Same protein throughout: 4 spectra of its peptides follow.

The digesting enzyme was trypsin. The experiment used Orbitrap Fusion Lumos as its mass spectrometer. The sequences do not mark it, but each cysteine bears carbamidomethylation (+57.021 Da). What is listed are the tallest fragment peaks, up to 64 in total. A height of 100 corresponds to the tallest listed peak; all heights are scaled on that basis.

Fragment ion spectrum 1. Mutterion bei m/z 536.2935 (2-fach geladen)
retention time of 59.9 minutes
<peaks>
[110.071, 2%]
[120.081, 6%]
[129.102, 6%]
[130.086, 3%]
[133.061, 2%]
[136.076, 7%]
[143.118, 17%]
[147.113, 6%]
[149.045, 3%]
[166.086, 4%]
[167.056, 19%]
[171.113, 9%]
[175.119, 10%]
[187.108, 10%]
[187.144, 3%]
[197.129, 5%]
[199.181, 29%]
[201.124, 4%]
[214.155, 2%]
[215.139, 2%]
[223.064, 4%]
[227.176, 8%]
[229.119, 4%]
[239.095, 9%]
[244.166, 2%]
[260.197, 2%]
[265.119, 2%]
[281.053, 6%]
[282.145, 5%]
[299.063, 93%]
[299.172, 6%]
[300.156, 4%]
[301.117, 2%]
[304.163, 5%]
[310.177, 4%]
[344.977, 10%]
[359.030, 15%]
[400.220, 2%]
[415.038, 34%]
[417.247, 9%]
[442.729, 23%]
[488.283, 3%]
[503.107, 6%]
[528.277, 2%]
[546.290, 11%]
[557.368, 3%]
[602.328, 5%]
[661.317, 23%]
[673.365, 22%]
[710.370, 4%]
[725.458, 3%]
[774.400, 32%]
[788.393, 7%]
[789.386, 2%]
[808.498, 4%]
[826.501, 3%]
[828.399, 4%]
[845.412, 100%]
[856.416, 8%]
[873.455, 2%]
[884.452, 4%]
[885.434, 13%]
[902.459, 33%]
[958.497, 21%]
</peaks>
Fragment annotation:
| m/z | ion |
|---|---|
| 175.119 | y1 |
| 199.181 | a2 |
| 227.176 | b2 |
| 299.172 | int. NAL |
| 301.117 | int. DAN |
| 304.163 | y2 |
| 400.220 | y3-NH3 |
| 417.247 | y3 |
| 488.283 | y4 |
| 602.328 | y5 |
| 673.365 | y6 |
| 788.393 | y7 |
| 845.412 | y8 |
| 958.497 | y9 |
Best candidate: LLGDANALER (99%)

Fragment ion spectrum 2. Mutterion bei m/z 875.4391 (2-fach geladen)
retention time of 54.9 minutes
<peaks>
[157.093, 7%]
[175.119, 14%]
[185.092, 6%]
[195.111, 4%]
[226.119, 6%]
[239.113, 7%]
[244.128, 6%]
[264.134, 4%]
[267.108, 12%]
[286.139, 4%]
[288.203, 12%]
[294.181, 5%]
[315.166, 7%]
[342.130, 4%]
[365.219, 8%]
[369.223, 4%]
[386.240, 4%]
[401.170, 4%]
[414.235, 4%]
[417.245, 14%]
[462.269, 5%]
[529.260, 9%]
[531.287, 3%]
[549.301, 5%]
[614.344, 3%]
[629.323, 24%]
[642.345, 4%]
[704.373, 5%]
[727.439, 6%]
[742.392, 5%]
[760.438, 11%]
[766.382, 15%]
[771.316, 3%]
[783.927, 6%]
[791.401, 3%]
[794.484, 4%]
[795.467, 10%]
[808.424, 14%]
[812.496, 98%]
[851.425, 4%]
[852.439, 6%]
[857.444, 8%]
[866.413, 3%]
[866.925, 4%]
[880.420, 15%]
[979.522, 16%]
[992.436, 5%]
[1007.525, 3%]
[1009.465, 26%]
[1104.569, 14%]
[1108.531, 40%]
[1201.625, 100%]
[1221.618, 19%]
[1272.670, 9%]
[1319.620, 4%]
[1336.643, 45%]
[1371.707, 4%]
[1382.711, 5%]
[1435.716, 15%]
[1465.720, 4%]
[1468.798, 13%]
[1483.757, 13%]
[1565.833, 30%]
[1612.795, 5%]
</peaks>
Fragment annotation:
| m/z | ion |
|---|---|
| 175.119 | y1 |
| 226.119 | b2-H2O |
| 244.128 | b2 |
| 286.139 | int. DAV |
| 288.203 | y2 |
| 315.166 | b3 |
| 342.130 | int. PDE |
| 386.240 | a4 |
| 414.235 | b4 |
| 417.245 | y3 |
| 529.260 | b5 |
| 629.323 | y5 |
| 642.345 | b6 |
| 766.382 | y6 |
| 852.439 | b8-H2O |
| 866.925 | prec-NH3^2+ |
| 880.420 | y7 |
| 992.436 | y8-NH3 |
| 1009.465 | y8 |
| 1108.531 | y9 |
| 1221.618 | y10 |
| 1319.620 | y11-NH3 |
| 1336.643 | y11 |
| 1435.716 | y12 |
Best candidate: KDAVDIVENHPDEIR (99%)

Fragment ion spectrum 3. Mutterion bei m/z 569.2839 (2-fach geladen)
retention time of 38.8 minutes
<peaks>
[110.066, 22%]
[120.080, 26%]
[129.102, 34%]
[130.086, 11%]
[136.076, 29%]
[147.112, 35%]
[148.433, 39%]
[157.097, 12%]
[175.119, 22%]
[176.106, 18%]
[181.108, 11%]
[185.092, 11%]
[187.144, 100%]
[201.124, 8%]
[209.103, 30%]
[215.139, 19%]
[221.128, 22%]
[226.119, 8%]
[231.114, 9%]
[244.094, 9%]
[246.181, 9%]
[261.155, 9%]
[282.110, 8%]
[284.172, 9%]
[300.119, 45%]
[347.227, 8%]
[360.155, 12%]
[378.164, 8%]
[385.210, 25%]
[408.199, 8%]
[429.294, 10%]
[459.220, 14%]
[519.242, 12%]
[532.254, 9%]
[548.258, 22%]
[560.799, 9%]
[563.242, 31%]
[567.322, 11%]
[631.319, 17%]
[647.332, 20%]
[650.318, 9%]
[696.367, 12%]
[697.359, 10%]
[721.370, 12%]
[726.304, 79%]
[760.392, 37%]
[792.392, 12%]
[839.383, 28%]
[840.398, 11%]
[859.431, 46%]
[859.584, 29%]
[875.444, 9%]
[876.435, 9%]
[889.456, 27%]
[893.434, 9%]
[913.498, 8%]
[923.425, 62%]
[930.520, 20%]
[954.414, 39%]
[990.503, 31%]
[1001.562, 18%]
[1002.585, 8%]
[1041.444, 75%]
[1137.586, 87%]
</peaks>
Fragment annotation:
| m/z | ion |
|---|---|
| 129.102 | y1-H2O |
| 130.086 | y1-NH3 |
| 136.076 | immonium Y |
| 147.112 | y1 |
| 187.144 | a2 |
| 215.139 | b2 |
| 284.172 | y2 |
| 532.254 | y4 |
| 567.322 | y5-CH4SO |
| 631.319 | y5 |
| 696.367 | y6-CH4SO |
| 859.431 | y7-CH4SO |
| 923.425 | y7 |
Best candidate: TLYEVM[Oxidation]THK (99%)
Apparently also in the isolation window: HAQAIEAATVK/2 at m/z 569.81, with b2 209.103, y2 246.181, y3 347.227, b4 408.199, y9 930.520, y10 1001.562

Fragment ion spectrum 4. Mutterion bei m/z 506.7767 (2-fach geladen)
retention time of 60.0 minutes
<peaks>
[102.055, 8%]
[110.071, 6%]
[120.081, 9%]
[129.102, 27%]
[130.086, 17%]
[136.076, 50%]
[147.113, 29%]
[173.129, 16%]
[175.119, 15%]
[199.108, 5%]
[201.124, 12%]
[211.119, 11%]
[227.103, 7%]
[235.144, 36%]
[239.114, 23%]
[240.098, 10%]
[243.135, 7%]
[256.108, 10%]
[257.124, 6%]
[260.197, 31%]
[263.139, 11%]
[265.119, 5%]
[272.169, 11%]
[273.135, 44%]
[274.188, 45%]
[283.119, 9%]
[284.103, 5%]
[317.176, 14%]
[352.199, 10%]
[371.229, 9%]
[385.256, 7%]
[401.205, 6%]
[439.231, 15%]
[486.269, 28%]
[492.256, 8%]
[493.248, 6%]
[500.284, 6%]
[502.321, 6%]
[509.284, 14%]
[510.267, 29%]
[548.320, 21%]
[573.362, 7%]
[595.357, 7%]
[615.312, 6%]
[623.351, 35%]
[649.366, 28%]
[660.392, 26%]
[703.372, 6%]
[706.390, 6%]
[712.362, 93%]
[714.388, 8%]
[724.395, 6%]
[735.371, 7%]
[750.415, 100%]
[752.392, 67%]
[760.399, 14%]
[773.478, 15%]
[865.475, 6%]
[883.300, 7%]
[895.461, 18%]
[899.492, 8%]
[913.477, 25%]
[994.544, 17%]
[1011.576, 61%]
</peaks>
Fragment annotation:
| m/z | ion |
|---|---|
| 136.076 | immonium Y |
| 175.119 | y1 |
| 235.144 | a2 |
| 263.139 | b2 |
| 272.169 | y2 |
| 385.256 | y3 |
| 548.320 | y4 |
| 649.366 | y5 |
| 750.415 | y6 |
| 895.461 | y7-H2O |
| 913.477 | y7 |
Best candidate: VYTTYLPR (99%)

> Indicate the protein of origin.
Uncharacterized protein (g.31530, A0A1B6GWY4, Cuerna arida).

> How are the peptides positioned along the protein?
KDAVDIVENHPDEIR (77-91), LLGDANALER (286-295), VYTTYLPR (377-384), TLYEVMTHK (578-586).

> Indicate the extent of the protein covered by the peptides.
In residues: 42 of 604, or 7%.